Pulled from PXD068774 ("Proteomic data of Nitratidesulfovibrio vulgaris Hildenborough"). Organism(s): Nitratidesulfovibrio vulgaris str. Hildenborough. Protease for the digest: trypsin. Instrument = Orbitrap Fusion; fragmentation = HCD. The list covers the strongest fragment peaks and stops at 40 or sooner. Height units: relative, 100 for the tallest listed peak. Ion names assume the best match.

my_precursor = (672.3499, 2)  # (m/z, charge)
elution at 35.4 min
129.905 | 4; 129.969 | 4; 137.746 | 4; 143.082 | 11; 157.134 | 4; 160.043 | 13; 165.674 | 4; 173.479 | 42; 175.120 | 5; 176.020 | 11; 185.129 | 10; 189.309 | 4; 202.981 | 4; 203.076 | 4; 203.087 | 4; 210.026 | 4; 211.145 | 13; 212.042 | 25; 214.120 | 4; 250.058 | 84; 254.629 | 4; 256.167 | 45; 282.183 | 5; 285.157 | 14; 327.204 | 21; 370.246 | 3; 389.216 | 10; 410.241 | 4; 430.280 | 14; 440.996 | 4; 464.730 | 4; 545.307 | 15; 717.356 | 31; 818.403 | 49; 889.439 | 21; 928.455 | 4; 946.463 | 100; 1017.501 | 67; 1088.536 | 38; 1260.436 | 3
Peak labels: 175.120 [y(1) +R], 430.280 [y(4) +ALA], 545.307 [y(5) +D], 717.356 [y(7) +GD], 818.403 [y(8) +T], 889.439 [y(9) +A], 946.463 [y(10) +G], 1017.501 [y(11) +A], 1088.536 [y(12) +A], 143.082 [b(2) +AA], 256.167 [b(3) +L], 327.204 [b(4) +A], 928.455 [y(10)-H2O], 464.730 [y(10)-H2O^2+], 157.134 [internal AL-CO], 185.129 [internal AL]
Rank 1: AALAAGATGDDALAR, near certain, 99%
Mods: none | Theoretical neutral mass: 1342.6841 Da | Precursor error: +0.9 ppm | Share of listed intensity explained: 62% | Bond coverage: 10 of 14 | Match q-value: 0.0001 | Protein's organism: Nitratidesulfovibrio vulgaris | Residues whose order the peaks leave open: G9-D10, A12-A14